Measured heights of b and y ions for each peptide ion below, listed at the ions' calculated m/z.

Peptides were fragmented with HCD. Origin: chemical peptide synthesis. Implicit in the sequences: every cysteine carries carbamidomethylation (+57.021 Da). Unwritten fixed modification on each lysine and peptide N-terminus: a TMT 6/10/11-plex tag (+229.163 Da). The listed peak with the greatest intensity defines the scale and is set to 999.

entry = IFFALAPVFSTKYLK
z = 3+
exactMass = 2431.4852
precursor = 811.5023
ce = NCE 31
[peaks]
343.254 | 619 b1; 376.276 | 270 y1; 489.360 | 120 y2; 490.323 | 310 b2; 505.344 | 50 y4^2+; 555.868 | 140 y5^2+;
599.384 | 190 y6^2+; 637.391 | 250 b3; 652.423 | 200 y3; 672.918 | 200 y7^2+; 708.428 | 360 b4; 722.452 | 30 y8^2+;
770.979 | 999 y9^2+; 806.497 | 529 y10^2+; 821.512 | 390 b5; 863.039 | 350 y11^2+; 891.042 | 210 b12^2+; 892.549 | 719 b6;
898.558 | 450 y12^2+; 972.092 | 480 y13^2+; 972.574 | 529 b13^2+; 1009.681 | 80 y4; 1029.116 | 200 b14^2+; 1045.626 | 899 y14^2+;
1088.671 | 100 b8; 1110.729 | 70 y5; 1197.761 | 130 y6; 1235.739 | 30 b9; 1322.771 | 20 b10; 1344.829 | 90 y7;
1443.898 | 40 y8; 1540.950 | 270 y9; 1611.987 | 50 y10

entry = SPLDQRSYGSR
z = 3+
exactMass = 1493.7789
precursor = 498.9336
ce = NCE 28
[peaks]
317.202 | 10 b1; 427.217 | 999 y7^2+; 642.366 | 250 b4; 660.841 | 10 b10^2+

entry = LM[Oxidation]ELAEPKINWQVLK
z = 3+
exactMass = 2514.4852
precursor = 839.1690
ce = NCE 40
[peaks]
343.254 | 627 b1; 376.276 | 999 y1; 489.360 | 723 y2; 490.290 | 85 b2; 588.428 | 531 y3; 619.332 | 159 b3;
693.907 | 117 b8^2+; 716.487 | 351 y4; 732.416 | 117 b4; 743.979 | 32 y8^2+; 750.449 | 42 b9^2+; 792.505 | 893 y9^2+;
803.453 | 149 b5; 807.470 | 128 b10^2+; 857.027 | 128 y10^2+; 892.545 | 149 y11^2+; 900.510 | 32 b11^2+; 902.566 | 319 y5;
949.087 | 117 y12^2+; 964.539 | 96 b12^2+; 1013.609 | 85 y13^2+; 1016.609 | 425 y6; 1070.616 | 32 b14^2+; 1129.693 | 213 y7;
1486.951 | 21 y8; 1584.004 | 117 y9

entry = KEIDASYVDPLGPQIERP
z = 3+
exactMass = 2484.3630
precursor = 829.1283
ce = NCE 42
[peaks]
116.071 | 30 y1; 272.172 | 130 y2; 294.218 | 80 b1^2+; 358.739 | 240 b2^2+; 401.214 | 60 y3; 415.281 | 90 b3^2+;
472.794 | 999 b4^2+; 508.313 | 220 b5^2+; 514.298 | 60 y4; 551.829 | 519 b6^2+; 587.428 | 100 b1; 633.361 | 210 b7^2+;
642.357 | 60 y5; 716.471 | 70 b2; 739.410 | 120 y6; 740.408 | 290 b9^2+; 796.431 | 330 y7; 829.555 | 80 b3;
909.515 | 280 y8; 944.582 | 160 b4; 1006.568 | 879 y9; 1015.619 | 50 b5; 1102.651 | 100 b6; 1121.595 | 70 y10;
1265.714 | 70 b7

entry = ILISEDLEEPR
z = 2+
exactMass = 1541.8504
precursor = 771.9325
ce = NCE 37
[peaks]
175.119 | 160 y1; 272.172 | 999 y2; 343.254 | 619 b1; 401.214 | 100 y3; 456.338 | 470 b2; 530.257 | 20 y4;
569.422 | 230 b3; 643.341 | 470 y5; 656.454 | 80 b4; 758.368 | 70 y6; 785.497 | 60 b5; 887.411 | 30 y7;
900.524 | 420 b6; 974.443 | 150 y8; 1013.608 | 80 b7; 1087.527 | 150 y9; 1142.651 | 140 b8; 1200.611 | 260 y10;
1271.693 | 120 b9